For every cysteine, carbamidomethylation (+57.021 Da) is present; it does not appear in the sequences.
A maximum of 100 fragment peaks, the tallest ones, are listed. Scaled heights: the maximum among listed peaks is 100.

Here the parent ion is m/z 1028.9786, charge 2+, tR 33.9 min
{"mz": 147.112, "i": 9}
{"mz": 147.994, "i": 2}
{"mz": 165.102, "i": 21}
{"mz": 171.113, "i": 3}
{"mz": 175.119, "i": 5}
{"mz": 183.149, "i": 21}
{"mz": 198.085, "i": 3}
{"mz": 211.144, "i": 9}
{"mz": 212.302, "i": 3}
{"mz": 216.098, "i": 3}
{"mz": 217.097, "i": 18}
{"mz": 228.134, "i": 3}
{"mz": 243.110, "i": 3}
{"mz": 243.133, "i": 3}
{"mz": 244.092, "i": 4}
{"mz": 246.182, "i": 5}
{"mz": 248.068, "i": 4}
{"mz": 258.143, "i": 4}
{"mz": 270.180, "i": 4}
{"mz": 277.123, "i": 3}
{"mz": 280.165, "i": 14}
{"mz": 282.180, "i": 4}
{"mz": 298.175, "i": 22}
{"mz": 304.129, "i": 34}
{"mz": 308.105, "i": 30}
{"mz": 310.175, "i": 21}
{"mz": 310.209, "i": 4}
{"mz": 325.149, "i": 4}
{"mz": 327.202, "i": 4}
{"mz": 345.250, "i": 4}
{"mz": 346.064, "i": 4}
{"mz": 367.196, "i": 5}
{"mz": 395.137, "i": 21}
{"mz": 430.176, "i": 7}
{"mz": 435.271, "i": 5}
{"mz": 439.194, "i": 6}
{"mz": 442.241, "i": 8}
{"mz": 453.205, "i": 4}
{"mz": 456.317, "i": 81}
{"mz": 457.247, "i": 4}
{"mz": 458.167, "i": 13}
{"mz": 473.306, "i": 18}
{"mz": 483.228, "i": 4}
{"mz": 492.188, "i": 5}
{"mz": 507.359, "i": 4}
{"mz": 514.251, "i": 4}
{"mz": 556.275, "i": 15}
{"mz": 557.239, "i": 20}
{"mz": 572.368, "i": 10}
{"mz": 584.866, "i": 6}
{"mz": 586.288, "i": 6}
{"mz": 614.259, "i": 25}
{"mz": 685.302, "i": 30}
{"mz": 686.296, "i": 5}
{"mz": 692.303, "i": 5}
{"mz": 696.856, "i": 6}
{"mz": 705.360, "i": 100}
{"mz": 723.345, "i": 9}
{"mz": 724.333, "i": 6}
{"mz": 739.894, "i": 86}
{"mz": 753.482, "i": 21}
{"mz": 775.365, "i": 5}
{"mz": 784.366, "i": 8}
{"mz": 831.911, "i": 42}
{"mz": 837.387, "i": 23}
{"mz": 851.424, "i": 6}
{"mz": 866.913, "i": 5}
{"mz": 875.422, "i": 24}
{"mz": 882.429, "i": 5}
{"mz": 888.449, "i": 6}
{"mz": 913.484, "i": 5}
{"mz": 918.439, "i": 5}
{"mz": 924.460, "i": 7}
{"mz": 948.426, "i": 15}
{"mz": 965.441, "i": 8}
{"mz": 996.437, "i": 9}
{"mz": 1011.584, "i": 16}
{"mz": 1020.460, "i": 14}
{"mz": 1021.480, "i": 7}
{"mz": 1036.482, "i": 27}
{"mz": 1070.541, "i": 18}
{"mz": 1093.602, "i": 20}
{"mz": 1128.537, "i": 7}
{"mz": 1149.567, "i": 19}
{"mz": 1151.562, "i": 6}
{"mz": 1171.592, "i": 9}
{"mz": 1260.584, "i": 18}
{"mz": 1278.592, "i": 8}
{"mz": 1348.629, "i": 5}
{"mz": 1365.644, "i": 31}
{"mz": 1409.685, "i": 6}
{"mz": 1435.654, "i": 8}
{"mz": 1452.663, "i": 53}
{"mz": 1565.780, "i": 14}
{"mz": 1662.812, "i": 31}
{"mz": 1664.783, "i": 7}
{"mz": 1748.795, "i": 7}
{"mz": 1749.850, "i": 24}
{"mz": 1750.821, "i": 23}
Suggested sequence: FCSPISSELAQNHEFYK
Chance of being right: 0.99
Other contenders: none close
PTMs: only the fixed ones | Molecular formula: C92H133N23O29S | Theoretical neutral mass: 2055.9360 Da | Mass error: +3.2 ppm | Species: Homo sapiens
Identified fragments:
y12 1452.66
y14^2+ 831.91
y14 1662.81
y11 1365.64
b2 308.11
y8 1036.48
y15^2+ 875.42
y15 1749.85
y6 837.39
SPI internal 298.18
y2 310.18
b3 395.14
y9 1149.57
y10-H2O 1260.58
y7-NH3 948.43
y13 1565.78
prec-NH3^2+ 1020.46
SPI-H2O internal 280.17
y1 147.11
y5 723.35
y12-NH3 1435.65
y10 1278.59
y7 965.44
b9 1021.48
y4 586.29
y11-NH3 1348.63
y15-NH3^2+ 866.91
b6 692.30
b4 492.19
PISSE internal 514.25
y3 457.25

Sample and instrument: Sample organism: Homo sapiens. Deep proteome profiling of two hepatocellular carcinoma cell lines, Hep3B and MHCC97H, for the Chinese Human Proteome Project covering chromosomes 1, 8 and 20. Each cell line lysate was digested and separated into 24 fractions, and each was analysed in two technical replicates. Sample details: run type: fraction series; strain: MHCC97H; material: cells; health: hepatocellular carcinoma; method: Q Exactive, data-dependent LC-MS/MS; fraction: fraction 7. Precursor fragmentation: HCD.